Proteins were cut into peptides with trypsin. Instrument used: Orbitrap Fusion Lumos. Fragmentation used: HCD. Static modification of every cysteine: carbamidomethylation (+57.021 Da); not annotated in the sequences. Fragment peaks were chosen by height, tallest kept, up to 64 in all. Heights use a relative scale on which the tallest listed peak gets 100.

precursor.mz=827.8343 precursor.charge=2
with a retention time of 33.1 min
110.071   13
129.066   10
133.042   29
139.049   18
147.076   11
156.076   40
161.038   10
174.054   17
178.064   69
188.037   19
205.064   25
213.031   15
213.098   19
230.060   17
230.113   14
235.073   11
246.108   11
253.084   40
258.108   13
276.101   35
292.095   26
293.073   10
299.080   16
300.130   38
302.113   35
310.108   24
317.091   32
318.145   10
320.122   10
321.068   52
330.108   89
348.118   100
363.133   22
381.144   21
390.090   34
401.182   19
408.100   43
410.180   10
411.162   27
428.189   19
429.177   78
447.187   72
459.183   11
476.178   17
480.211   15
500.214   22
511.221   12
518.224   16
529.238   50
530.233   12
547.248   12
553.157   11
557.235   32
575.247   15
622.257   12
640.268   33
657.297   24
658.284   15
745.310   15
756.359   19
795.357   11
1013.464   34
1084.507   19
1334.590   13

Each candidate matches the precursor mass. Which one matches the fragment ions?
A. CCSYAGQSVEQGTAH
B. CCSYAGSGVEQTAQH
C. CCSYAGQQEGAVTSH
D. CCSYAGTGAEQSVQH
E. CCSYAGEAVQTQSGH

E
How many b and y ions match? 6 for A, 6 for B, 6 for C, 6 for D and 12 for E.

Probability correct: 0.99
Fragment ions: {"110.071": "imm(H)", "133.042": "a1", "156.076": "y1", "213.098": "y2", "258.108": "int(AGE)", "293.073": "a2", "300.130": "y3", "321.068": "b2", "390.090": "b3-H2O", "408.100": "b3", "410.180": "y4-H2O", "411.162": "y4-NH3", "428.189": "y4", "511.221": "y5-H2O", "529.238": "y5", "553.157": "b4-H2O", "640.268": "y6-NH3", "657.297": "y6", "756.359": "y7", "1013.464": "y10", "1084.507": "y11", "1334.590": "y13"}